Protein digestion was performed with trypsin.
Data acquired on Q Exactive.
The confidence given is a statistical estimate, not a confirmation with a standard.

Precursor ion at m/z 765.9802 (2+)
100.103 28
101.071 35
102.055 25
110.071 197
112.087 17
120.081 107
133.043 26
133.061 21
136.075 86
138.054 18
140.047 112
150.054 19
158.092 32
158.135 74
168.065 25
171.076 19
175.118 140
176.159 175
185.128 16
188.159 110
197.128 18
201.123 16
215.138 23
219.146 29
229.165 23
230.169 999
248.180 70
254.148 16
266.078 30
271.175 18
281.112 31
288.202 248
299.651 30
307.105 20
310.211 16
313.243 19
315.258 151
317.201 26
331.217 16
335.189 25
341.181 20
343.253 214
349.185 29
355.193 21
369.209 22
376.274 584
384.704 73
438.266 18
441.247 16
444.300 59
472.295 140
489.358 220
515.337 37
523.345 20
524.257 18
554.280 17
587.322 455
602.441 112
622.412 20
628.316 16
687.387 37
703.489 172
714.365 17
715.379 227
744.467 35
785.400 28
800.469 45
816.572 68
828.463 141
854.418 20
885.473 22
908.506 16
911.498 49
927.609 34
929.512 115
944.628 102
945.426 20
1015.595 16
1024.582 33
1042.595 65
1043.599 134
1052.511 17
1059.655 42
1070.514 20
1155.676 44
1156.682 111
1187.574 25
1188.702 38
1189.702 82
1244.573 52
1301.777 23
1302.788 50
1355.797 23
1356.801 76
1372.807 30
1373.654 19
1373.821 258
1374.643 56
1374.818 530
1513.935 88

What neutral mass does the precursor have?
Take the m/z, subtract 1.00728, multiply what remains by 2, and you get 1529.946 Da.

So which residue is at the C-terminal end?
K, lysine.

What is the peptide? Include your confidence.
[TMT6plex]-LEDQITLLK[TMT6plex]
ID confidence: 99%
Other candidates: none close

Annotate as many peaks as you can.
  101.071 immonium Q
  102.055 immonium E
  230.169 whole tag
  315.258 a1
  343.253 b1
  376.274 y1
  444.300 a2
  472.295 b2
  489.358 y2
  587.322 b3
  602.441 y3
  687.387 a4
  703.489 y4
  715.379 b4
  800.469 a5
  816.572 y5
  828.463 b5
  911.498 b6-H2O
  927.609 y6-NH3
  929.512 b6
  944.628 y6
  1024.582 b7-H2O
  1042.595 b7
  1059.655 y7
  1155.676 b8
  1188.702 y8

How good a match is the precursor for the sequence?
That is an error of +1.6 ppm, since the calculated m/z is 765.9790.

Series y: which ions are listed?
y1, y2, y3, y4, y5, y6, y7 and y8.

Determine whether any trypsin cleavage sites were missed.
Missed cleavages: none.